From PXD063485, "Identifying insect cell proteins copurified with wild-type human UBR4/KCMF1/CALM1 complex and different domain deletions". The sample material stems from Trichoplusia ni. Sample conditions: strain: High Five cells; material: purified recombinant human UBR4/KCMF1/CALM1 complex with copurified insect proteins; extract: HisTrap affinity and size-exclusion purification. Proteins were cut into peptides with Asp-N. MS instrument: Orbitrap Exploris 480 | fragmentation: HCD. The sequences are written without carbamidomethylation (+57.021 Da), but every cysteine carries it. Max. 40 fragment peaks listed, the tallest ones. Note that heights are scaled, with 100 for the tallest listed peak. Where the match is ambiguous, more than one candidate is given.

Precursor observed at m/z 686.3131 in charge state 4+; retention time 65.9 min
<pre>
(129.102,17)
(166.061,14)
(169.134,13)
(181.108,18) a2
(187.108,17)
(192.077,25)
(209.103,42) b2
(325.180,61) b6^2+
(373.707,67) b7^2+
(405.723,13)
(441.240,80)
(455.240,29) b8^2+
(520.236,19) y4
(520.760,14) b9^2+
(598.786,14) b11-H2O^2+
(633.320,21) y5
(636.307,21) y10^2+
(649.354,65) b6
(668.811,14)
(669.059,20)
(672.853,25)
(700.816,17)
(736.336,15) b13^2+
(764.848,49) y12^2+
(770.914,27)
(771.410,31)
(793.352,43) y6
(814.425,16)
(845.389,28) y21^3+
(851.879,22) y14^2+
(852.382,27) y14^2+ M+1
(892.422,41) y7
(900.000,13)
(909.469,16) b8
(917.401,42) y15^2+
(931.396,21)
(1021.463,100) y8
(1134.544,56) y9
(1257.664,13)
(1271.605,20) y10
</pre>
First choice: AHGRINPYMSSPCHIEVCLSERE
Certainty: 0.90
Modifications: only the fixed ones; Formula: C114H180N36O37S3; Theoretical neutral mass: 2741.2472 Da; Bonds covered: 13 of 22; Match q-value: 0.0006; From protein: Large ribosomal subunit protein uL22 (LOC113503318, A0A7E5WJV7); Residues: 132-154; Species: Trichoplusia ni; Peptide ends: one end was not made by the enzyme